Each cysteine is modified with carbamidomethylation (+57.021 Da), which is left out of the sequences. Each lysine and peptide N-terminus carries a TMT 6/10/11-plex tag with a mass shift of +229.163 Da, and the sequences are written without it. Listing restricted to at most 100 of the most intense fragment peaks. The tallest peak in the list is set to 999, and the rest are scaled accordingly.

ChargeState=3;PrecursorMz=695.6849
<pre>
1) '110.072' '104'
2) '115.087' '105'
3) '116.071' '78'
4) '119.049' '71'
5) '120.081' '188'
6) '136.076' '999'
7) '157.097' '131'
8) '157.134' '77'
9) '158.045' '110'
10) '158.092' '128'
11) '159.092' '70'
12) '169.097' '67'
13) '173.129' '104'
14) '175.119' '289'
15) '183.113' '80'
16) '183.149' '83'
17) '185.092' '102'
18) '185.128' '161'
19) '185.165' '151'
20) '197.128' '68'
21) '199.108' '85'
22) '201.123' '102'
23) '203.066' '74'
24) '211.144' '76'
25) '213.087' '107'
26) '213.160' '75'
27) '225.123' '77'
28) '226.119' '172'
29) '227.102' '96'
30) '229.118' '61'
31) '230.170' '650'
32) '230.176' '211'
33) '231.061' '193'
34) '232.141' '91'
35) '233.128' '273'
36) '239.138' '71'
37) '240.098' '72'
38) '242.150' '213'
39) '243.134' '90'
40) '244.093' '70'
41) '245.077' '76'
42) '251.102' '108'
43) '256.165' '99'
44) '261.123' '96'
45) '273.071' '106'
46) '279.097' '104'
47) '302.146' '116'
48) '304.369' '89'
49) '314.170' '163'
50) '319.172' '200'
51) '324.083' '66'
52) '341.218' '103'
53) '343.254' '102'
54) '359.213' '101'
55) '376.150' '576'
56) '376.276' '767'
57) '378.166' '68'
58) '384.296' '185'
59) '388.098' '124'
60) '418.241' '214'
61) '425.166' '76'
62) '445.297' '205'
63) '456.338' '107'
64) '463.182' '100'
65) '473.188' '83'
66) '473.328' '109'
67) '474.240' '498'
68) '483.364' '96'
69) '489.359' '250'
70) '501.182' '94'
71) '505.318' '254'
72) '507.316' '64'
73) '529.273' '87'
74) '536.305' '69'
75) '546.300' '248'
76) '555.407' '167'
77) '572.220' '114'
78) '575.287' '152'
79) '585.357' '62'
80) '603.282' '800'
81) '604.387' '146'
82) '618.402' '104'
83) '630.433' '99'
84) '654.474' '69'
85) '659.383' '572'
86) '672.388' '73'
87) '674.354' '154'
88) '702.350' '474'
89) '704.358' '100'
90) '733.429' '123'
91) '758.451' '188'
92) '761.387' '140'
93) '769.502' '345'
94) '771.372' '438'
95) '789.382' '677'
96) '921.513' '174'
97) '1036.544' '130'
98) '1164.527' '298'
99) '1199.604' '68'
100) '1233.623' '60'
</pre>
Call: EDEVSPYDYVLQVSGR
Match confidence: 99%
PTMs: only the fixed ones
Elemental formula: C89[13C]4H142N21[15N]O32
Calculated monoisotopic mass: 2084.0265 Da
Precursor error: +3.1 ppm
Order not shown by the fragments: none
Ion assignments: 136.076 [imm. Y] | 603.282 [b3] | 789.382 [b5] | 230.170 [intact tag] | 376.150 [PYD internal] | 659.383 [y6] | 474.240 [b2] | 702.350 [b4] | 771.372 [b5-H2O] | 1164.527 [b8] | 175.119 [y1] | 546.300 [y5] | 418.241 [y4] | 319.172 [y3] | 758.451 [y7] | 921.513 [y8] | 674.354 [a4] | 575.287 [a3] | 761.387 [a5] | 1036.544 [y9] | 158.092 [y1-NH3] | 302.146 [y3-NH3] | 341.218 [VLQ internal] | 359.213 [b1] | 463.182 [SPYD internal] | 232.141 [y2] | 529.273 [y5-NH3] | 1199.604 [y10] | 378.166 [DYV internal]

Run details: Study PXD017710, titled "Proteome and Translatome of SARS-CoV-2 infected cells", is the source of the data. Sample from Homo sapiens. Recorded for this sample: run type: fraction series; material: cells; fraction: 2. The digest was prepared with trypsin. The instrument was Q Exactive HF, and the fragmentation method was HCD.